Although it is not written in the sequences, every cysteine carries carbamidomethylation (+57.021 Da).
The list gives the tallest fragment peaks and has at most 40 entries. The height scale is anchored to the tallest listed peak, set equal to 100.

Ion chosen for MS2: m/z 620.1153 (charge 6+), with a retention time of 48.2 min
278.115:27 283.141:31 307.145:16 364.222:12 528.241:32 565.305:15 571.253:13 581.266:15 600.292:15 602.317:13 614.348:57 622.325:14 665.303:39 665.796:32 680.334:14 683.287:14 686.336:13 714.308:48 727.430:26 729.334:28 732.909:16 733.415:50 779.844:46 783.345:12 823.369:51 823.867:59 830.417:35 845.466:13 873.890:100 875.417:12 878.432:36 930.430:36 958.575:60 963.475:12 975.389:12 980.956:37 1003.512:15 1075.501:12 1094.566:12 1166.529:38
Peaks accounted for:
307.145,y2+ +CK
571.253,y4+ +YT
1166.529,y9+
665.303,y10++ +Y
729.334,y11++ +Q
779.844,y12++ +T
823.369,y13++ +S
873.890,y14++ +T
930.430,y15++ +L
980.956,y16++ +T
528.241,b5+
714.308,b7+ +AD
975.389,b9+ +CT
581.266,b6-H2O+
278.115,internal YN
823.867,y13++ iso1
Match: TPQNSADCTYNLSSTLTLTSTQYNSHKEYTCK picked at isotope +2
How sure: uncertain, 60%
Other contenders: TPQNSADCTYN(deam)LSSTLTLTSTQYNSHKEYTCK picked at isotope +1 (outside chance, 25%)

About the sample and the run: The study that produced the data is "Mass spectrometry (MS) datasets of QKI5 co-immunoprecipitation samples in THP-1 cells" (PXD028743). Sample from Homo sapiens. Conditions of this sample: strain: THP-1; material: nuclear lysate; treatment: IgG control immunoprecipitation. Enzyme used for proteolysis: trypsin. Mass spectrometer Q Exactive, fragmentation HCD.